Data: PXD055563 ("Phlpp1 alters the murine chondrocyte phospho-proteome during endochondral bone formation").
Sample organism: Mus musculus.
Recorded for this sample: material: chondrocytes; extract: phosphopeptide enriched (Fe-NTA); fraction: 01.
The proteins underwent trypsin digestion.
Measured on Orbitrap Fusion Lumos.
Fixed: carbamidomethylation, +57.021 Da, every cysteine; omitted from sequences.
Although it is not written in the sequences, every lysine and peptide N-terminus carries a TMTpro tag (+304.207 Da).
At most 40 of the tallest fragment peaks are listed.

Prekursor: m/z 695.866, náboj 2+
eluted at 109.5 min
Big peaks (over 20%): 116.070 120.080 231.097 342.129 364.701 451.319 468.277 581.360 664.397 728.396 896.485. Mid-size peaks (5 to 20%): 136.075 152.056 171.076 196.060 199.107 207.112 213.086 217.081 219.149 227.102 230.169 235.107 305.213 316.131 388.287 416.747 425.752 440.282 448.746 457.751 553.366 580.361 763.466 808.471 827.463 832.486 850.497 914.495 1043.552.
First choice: YIM[Oxidation]VSFVDP - almost certain
Modified residues: oxidation on M3 | Chemical formula: C59[13C]7H100N10[15N]2O18S | Bonds covered: 7 of 8 | Protein: Multifunctional procollagen lysine hydroxylase and glycosyltransferase LH3 (Plod3, Q9R0E1) | Species: Mus musculus | Order not shown by the fragments: F6-V7
Fragment ions: y1 116.070; immonium F 120.080; immonium Y 136.075; internal SF-CO 207.112; y2-H2O 213.086; y2 231.097; internal SF 235.107; tag ion 305.213; a1 440.282; b1 468.277; a2 553.366; b2 581.360; b3-CH4SO 664.397; b3 728.396; b4-CH4SO 763.466; b4 827.463; b5-CH4SO 850.497; b5-H2O 896.485; b5 914.495; b6-H2O 1043.552